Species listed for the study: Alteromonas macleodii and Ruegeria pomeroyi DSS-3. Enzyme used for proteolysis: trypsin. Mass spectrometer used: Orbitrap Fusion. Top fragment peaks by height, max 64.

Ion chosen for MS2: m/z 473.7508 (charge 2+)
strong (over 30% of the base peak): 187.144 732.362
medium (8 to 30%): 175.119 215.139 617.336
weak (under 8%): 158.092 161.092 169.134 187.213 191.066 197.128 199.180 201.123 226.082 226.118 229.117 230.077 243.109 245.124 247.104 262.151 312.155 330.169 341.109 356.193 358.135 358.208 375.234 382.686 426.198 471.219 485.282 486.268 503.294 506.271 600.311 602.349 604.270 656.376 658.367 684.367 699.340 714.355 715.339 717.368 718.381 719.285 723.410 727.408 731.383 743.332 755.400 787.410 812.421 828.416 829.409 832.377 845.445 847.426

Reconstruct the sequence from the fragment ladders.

Neutral mass 945.487 Da (precursor m/z 473.7508, 2+).

Series: y; read from: C-terminus; start: water plus a proton (19.018):
y1 175.119: +156.101 = R
y2 262.151: +87.032 = S
y3 375.234: +113.083 = L/I
y4 503.294: +128.060 = Q
y5 617.336: +114.042 = N
y6 732.362: +115.026 = D
y7 845.445: +113.083 = L/I
The whole peptide (MH+) lies 101.05 above the last y ion, matching T

b fragments, read from the N-terminus, starting with one proton (1.007):
b2 215.139: +214.132 = tentatively L/I + T, order unknown
b3 330.169: +115.030 = D

Calculated mass 945.488 Da; matched peptide TIDNQISR. The steps do not tell L from I, so the letters chosen there are not shown by the ladders.

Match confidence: almost certain
Peak identities:
175.119,y(1)
262.151,y(2)
375.234,y(3)
503.294,y(4)
617.336,y(5)
732.362,y(6)
845.445,y(7)
215.139,b(2)
330.169,b(3)
158.092,y(1)-NH3
245.124,y(2)-NH3
358.208,y(3)-NH3
485.282,y(4)-H2O
486.268,y(4)-NH3
600.311,y(5)-NH3
714.355,y(6)-H2O
715.339,y(6)-NH3
828.416,y(7)-NH3
197.128,b(2)-H2O
312.155,b(3)-H2O
426.198,b(4)-H2O
187.144,a(2)
201.123,internal-IS
229.117,internal-ID
230.077,internal-DN
243.109,internal-NQ
356.193,internal-NQI
358.135,internal-DNQ
471.219,internal-IDNQ